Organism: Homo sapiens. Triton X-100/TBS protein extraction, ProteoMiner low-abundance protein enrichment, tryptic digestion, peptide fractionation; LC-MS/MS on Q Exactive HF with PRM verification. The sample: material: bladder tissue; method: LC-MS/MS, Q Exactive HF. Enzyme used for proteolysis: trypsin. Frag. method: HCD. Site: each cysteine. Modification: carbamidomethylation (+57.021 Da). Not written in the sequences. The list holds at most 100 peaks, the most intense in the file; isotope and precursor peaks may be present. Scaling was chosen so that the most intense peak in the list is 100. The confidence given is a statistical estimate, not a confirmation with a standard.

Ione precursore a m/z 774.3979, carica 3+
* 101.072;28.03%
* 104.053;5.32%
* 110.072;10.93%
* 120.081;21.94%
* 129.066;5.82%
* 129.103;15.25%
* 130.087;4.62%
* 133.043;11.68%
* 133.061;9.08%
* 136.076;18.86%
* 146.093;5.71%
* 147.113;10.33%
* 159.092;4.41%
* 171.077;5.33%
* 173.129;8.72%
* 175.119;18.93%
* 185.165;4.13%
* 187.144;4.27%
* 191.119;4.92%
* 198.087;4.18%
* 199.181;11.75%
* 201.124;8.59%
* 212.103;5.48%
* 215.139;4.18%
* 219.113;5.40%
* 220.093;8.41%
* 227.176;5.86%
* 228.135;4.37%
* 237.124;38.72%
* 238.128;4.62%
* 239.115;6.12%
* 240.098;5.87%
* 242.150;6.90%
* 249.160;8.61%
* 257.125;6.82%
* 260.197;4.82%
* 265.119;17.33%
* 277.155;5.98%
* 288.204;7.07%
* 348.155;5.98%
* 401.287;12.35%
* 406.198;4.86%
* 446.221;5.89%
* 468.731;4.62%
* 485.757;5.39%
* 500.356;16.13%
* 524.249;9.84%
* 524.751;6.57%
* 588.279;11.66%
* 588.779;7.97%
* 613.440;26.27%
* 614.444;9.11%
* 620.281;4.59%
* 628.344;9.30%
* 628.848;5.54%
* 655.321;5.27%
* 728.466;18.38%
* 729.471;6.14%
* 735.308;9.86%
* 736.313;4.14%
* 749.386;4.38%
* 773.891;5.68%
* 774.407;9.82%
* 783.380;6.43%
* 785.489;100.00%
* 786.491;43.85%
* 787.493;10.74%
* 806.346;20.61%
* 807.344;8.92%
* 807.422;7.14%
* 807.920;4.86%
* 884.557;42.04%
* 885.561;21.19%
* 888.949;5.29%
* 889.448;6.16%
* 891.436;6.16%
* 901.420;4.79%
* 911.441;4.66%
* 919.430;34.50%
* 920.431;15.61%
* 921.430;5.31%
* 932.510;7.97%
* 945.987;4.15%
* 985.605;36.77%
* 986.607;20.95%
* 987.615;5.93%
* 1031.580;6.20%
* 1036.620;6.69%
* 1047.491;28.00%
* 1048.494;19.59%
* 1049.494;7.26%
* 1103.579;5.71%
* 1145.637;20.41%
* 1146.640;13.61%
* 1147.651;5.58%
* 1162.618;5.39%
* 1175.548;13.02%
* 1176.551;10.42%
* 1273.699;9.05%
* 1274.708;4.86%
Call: TYFAHDALQQCTVGDIVLLR at M+1
Est. probability: 90%
Other candidates: none in contention
PTMs: only the fixed ones; Chemical formula: C103H162N28O31S; Backbone bonds with an ion: 16 of 19; Protein match: Small ribosomal subunit protein uS17m (MRPS17, Q9Y2R5); Precursor neutral mass: 2320.172 Da (M+1 peak)
Fragment assignments:
immonium Q 101.072
immonium H 110.072
immonium F 120.081
immonium C(cam) 133.043
immonium Y 136.076
internal-TV-28 173.129
y1 175.119
internal-FA-28 191.119
internal-LL-28 199.181
internal-TV 201.124
internal-FA 219.113
internal-LL 227.176
a2 237.124
a2 13C 238.128
internal-LQ 242.150
internal-QQ 257.125
b2 265.119
y2 288.204
y3 401.287
y4 500.356
b9^2+ 524.249
b9^2+ 13C 524.751
b10^2+ 588.279
b10^2+ 13C 588.779
y5 613.440
y5 13C 614.444
b5 620.281
y11-18^2+ 628.344
y11-18^2+ 13C 628.848
y6 728.466
y6 13C 729.471
b6 735.308
b6 13C 736.313
y7 785.489
y7 13C 786.491
y7 13C2 787.493
b7 806.346
b7 13C 807.344
y8 884.557
y8 13C 885.561
a8 891.436
b8-18 901.420
b8 919.430
b8 13C 920.431
b8 13C2 921.430
y9 985.605
y9 13C 986.607
y9 13C2 987.615
b9 1047.491
b9 13C 1048.494
b9 13C2 1049.494
y10 1145.637
y10 13C 1146.640
y10 13C2 1147.651
b10 1175.548
b10 13C 1176.551
y11 1273.699
y11 13C 1274.708